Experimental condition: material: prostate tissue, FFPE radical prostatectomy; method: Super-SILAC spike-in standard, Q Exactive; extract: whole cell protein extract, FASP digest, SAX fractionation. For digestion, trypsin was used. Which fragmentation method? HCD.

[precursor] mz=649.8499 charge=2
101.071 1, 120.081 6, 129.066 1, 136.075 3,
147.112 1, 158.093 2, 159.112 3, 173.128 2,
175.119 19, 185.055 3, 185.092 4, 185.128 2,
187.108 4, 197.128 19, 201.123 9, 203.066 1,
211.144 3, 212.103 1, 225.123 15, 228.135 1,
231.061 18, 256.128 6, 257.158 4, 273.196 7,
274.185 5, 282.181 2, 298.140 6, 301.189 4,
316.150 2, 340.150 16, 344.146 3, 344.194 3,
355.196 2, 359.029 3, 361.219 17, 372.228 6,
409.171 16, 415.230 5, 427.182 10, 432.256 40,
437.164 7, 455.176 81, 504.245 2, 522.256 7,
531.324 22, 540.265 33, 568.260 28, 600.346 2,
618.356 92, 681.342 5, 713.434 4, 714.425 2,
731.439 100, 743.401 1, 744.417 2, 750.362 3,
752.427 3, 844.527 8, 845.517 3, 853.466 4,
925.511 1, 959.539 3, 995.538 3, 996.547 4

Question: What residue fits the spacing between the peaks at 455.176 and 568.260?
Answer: The distance between the peaks is 113.084, which fits the residue mass of leucine or isoleucine (L/I), 113.084.

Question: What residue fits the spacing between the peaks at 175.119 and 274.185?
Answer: Gap of 99.066 observed, consistent with residue mass 99.068 for valine (V).

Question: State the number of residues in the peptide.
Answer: It has 12 residues.

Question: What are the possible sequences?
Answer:
1) [Gln->pyro-Glu]-QIDDILSVASVR - 99%

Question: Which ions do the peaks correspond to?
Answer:
101.071	immonium Q
158.093	y1-NH3
159.112	internal SV-CO
173.128	internal LS-CO
175.119	y1
187.108	internal SV
197.128	a2
201.123	internal LS
203.066	internal DD-CO
225.123	b2
231.061	internal DD
257.158	y2-NH3
274.185	y2
340.150	b3
344.146	internal IDD
344.194	y3-NH3
361.219	y3
415.230	y4-NH3
427.182	a4
432.256	y4
437.164	b4-H2O
455.176	b4
531.324	y5
540.265	a5
568.260	b5
600.346	y6-H2O
618.356	y6
681.342	b6
713.434	y7-H2O
731.439	y7
750.362	b7-H2O
844.527	y8

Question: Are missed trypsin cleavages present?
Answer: No missed sites.

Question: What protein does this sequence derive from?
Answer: Aldo-keto reductase family 1 member A1 (AKR1A1, P14550), residues 168 to 179.